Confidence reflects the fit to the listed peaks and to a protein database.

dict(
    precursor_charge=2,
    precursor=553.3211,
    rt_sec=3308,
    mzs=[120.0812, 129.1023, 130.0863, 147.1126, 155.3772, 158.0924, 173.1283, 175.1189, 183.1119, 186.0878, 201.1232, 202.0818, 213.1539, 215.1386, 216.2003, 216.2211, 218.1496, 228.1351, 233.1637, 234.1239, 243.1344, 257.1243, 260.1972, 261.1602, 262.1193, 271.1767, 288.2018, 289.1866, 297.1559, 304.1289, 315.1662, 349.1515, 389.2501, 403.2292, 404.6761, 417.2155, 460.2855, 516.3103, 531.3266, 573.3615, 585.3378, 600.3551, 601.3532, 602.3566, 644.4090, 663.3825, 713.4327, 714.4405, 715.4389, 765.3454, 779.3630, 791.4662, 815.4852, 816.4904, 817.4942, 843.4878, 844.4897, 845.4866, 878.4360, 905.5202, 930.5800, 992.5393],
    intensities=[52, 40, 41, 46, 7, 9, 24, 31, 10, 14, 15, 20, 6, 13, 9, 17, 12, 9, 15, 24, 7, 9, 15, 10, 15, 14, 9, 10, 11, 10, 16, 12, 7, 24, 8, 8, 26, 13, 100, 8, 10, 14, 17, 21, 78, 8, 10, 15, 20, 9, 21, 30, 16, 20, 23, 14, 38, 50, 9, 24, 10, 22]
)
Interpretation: LSNFLAATLR
Probability: 99%
Lower-ranked matches: none found
Molecular formula: C50H84N14O14 | Precursor error: -1.4 ppm | Source protein: Calponin-homology (CH) domain-containing protein (PROFUN_01425, A0A2P6NT70) | Observed mass: 1104.628 Da | Order not fixed by the main ion series: L1-S2
Peak labels: 175.12 y_1+, 288.20 y_2+, 389.25 y_3+, 460.29 y_4+, 531.33 y_5+, 644.41 y_6+, 905.52 y_8+, 201.12 b_2+, 315.17 b_3+, 158.09 y_1-NH3+, 271.18 y_2-NH3+, 183.11 b_2-H2O+, 297.16 b_3-H2O+, 173.13 a_2+, 349.15 int. SNF, 120.08 imm. F
Probable second peptide in the scan: LGEHNIDVLEGNEQFINAAK, charge 4, m/z 553.53; its peaks: 147.11 y_1+, 218.15 y_2+, 289.19 y_3+, 403.23 y_4+, 516.31 y_5+, 663.38 y_6+, 779.36 b_7+, 878.44 b_8+

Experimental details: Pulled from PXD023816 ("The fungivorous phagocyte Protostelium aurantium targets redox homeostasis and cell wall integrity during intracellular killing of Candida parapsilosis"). Organisms in this study: Lodderomyces parapsilosis and Planoprotostelium fungivorum. Sample conditions: material: amoeba trophozoite cytoplasmic granules; medium: 2 mM phosphate buffer with Candida parapsilosis as food; extract: 2% acetic acid extract of membrane pellet, 10 kDa concentrated. Enzyme used for proteolysis: trypsin. The experiment used Q Exactive HF as its mass spectrometer.